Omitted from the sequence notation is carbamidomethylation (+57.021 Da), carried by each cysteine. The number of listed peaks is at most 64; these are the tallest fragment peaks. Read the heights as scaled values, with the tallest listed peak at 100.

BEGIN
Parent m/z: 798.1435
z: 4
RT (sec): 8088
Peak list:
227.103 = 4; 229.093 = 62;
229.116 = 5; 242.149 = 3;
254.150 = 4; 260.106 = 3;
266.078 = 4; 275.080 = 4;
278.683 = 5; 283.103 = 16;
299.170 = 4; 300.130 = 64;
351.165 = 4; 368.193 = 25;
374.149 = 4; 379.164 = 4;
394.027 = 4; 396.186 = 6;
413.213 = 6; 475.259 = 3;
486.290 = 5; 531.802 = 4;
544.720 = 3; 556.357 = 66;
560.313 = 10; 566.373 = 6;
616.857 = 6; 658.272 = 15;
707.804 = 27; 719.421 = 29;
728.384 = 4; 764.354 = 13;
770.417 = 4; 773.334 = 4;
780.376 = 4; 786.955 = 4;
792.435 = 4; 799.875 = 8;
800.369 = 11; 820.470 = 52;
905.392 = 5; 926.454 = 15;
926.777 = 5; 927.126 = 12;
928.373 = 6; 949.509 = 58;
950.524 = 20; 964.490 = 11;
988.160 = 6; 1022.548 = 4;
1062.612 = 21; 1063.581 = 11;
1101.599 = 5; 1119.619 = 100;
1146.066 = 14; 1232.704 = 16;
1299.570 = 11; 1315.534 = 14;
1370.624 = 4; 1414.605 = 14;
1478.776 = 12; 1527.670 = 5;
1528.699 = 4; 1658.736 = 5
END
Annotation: 229.093 = b2, 254.150 = internal PGV, 260.106 = internal VC, 275.080 = internal CN, 278.683 = y5++, 283.103 = b3-NH3, 299.170 = internal NAI, 300.130 = b3, 374.149 = internal VCN, 396.186 = b4-NH3, 413.213 = b4, 475.259 = y8++, 531.802 = y9++, 556.357 = y5, 560.313 = y10++, 616.857 = y11++, 719.421 = y6, 820.470 = y7, 905.392 = b16-NH3++, 926.454 = y24+++, 949.509 = y8, 1062.612 = y9, 1101.599 = y10-H2O, 1119.619 = y10, 1146.066 = y20++, 1232.704 = y11, 1478.776 = y13
ID: NNAIVCNIGHFDNEIDMLGLETYPGVKR, fairly high
Chemical formula: C138H217N39O44S2
Error: +2.1 ppm
Intensity explained: 67%
Bonds covered: 12 of 27
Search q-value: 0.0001

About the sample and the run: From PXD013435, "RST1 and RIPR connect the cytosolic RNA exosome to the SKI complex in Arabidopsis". The sample was obtained from Arabidopsis thaliana. Experimental condition: strain: Col-0; material: flower buds. Proteolysis was carried out with trypsin. Measured on Q Exactive.